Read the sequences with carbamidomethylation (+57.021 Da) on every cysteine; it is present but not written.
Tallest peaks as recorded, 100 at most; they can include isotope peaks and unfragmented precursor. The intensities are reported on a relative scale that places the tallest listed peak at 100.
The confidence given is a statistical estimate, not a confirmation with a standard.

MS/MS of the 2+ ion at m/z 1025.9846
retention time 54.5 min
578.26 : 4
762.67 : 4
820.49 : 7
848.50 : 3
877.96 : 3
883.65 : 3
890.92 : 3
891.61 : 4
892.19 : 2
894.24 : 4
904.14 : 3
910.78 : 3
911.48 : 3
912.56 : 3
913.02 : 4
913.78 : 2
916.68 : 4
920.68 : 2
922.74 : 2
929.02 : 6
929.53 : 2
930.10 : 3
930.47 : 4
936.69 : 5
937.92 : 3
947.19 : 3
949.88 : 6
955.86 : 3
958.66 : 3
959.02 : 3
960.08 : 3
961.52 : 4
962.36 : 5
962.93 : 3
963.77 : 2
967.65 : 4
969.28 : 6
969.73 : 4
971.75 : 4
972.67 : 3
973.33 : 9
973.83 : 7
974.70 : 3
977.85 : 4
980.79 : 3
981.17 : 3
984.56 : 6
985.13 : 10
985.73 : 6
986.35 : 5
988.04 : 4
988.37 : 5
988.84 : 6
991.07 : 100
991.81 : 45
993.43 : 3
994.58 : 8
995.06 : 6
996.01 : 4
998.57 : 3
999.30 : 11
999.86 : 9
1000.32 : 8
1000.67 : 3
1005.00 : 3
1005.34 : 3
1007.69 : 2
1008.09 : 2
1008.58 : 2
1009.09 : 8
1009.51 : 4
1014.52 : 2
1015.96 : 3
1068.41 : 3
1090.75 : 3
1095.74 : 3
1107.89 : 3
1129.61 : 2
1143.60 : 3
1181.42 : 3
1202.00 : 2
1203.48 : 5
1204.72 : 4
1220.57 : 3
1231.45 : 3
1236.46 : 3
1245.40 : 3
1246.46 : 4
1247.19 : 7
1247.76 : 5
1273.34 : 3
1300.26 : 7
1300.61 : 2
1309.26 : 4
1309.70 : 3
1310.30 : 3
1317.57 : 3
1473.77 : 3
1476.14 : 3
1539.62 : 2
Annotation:
y5: 578.26
y7: 820.49
y8: 891.61
y11: 1247.76
b15: 1473.77
b12-NH3: 1143.60
y19-H2O++ or b19-NH3++: 973.33
Proposed peptides: {"SAIESSGGDENLALEKLCSA": "90%"}
PTMs: only the fixed ones; Molecular formula: C83H139N23O35S; Theoretical neutral mass: 2049.9525 Da; Mass error: +1.1 ppm; Intensity explained: 7%; Source protein: Ubiquitin-conjugating enzyme E2 27 (UBC27, Q9FI61); Protein positions: 173-192

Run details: Material from Arabidopsis thaliana was analysed. The sample: strain: Col-0; material: seedlings; time: 12 days growth; extract: Strep-Tactin affinity purification of TST-AGO1 complexes. Protease for the digest: trypsin. MS2 spectra: CID, acquired on Orbitrap Fusion. Fragments were measured at unit resolution, so match them within 0.5 m/z.